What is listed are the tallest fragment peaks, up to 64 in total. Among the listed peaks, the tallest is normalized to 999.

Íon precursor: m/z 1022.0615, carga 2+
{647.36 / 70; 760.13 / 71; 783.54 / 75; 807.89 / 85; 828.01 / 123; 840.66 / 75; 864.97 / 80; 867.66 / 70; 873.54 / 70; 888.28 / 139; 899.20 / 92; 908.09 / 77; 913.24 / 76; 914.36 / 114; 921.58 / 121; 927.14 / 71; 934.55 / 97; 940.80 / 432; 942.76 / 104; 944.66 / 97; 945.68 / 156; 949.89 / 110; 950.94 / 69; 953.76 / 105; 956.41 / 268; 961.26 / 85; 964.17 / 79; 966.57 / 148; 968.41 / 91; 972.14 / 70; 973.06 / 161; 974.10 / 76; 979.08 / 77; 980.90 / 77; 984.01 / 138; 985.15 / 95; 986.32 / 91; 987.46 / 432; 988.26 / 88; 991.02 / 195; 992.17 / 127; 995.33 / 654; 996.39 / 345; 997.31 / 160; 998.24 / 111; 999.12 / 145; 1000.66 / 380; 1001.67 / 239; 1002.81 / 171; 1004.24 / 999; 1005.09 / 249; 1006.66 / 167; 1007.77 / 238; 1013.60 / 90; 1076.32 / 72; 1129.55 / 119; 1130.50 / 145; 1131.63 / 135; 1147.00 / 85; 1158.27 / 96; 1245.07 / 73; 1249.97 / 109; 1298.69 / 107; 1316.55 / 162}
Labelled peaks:
y(6)	647.36
y(7)	760.13
y(14)++	807.89
y(8)	873.54
y(10)	1130.50
y(11)	1316.55
Putative peptide: LSEVANLWKELLEATAQK
Confidence: high
Monoisotopic mass: 2042.1048 Da
Error: +1.8 ppm
Explained intensity: 6%
Bonds covered: 6 of 17
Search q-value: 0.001
Neutral mass: 2042.108 Da
Order not fixed by the main ion series: L1-V4, A5-L7, K9-E10, E13-K18

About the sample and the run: Digested with trypsin. Ions fragmented via CID. Fragment m/z values are accurate only to about 0.5.